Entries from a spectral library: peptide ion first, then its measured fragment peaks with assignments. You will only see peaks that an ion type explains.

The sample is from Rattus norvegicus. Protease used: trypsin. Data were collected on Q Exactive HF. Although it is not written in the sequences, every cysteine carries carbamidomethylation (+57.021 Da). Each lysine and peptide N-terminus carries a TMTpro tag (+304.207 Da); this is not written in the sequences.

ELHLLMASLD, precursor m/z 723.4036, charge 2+
110.071 <169> imm. H
173.129 <36> internal SL-CO
201.123 <25> internal SL
217.137 <11> internal LM-CO
227.176 <13> internal LL
245.132 <13> internal LM
247.129 <18> y2
251.150 <11> internal LH
272.107 <15> internal MAS-H2O
290.117 <15> internal MAS
305.215 <19> cleaved tag
364.235 <11> internal LHL
434.257 <59> b1
519.347 <13> a2
547.342 <216> b2
656.406 <169> a3
684.400 <1000> b3
769.490 <71> a4
797.484 <677> b4
882.574 <67> a5
910.569 <412> b5
1013.614 <23> a6
1041.610 <121> b6
1112.647 <49> b7
1181.668 <91> b8-H2O
1199.678 <18> b8
Certainty: near certain, 99%

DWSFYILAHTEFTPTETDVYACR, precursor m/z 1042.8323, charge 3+
110.071 <652> imm. H
120.081 <147> imm. F
136.076 <355> imm. Y
175.119 <82> y1
209.103 <69> internal AH
239.114 <73> internal HT
420.242 <131> b1
544.226 <45> internal PTETD
569.250 <68> y4
606.322 <51> b2
668.319 <381> y5
675.343 <62> b3-H2O
693.354 <142> b3
783.345 <42> y6
812.424 <73> a4
822.410 <104> b4-H2O
840.422 <630> b4
884.393 <125> y7
975.491 <84> a5
1003.485 <984> b5
1013.435 <43> y8
1088.576 <53> a6
1114.482 <61> y9
1116.570 <730> b6
1211.537 <1000> y10
1229.657 <447> b7
1300.691 <480> b8
1312.585 <345> y11
1409.753 <43> a9
1437.749 <129> b9
1459.654 <383> y12
1510.805 <45> a10
1520.788 <134> b10-H2O
1538.798 <176> b10
1570.685 <69> y13-H2O
1588.696 <341> y13
1639.846 <44> a11
1649.830 <173> b11-H2O
1667.840 <192> b11
1671.729 <56> y14-H2O
1689.744 <455> y14
1786.909 <55> a12
1808.791 <160> y15-H2O
1814.908 <112> b12
1826.802 <286> y15
1897.836 <111> y16
1897.951 <156> b13-H2O
1915.960 <48> b13
2010.927 <52> y17
Certainty: near certain, 99%

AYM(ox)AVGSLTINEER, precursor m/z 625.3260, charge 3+
136.076 <142> imm. Y
175.119 <409> y1
200.139 <758> internal IN-CO
228.134 <156> internal IN
304.162 <125> y2
305.215 <165> cleaved tag
348.258 <75> a1
376.252 <197> b1
539.315 <784> b2
547.248 <166> y4
622.353 <106> b3-CH4SO
660.332 <206> y5
686.351 <1000> b3
693.390 <140> b4-CH4SO
729.393 <89> a4
757.388 <661> b4
761.380 <484> y6
856.457 <76> b5
874.463 <151> y7
961.495 <184> y8
982.496 <93> b7-H2O
1000.506 <166> b7
1018.517 <952> y9
1117.586 <95> y10
Certainty: near certain, 99%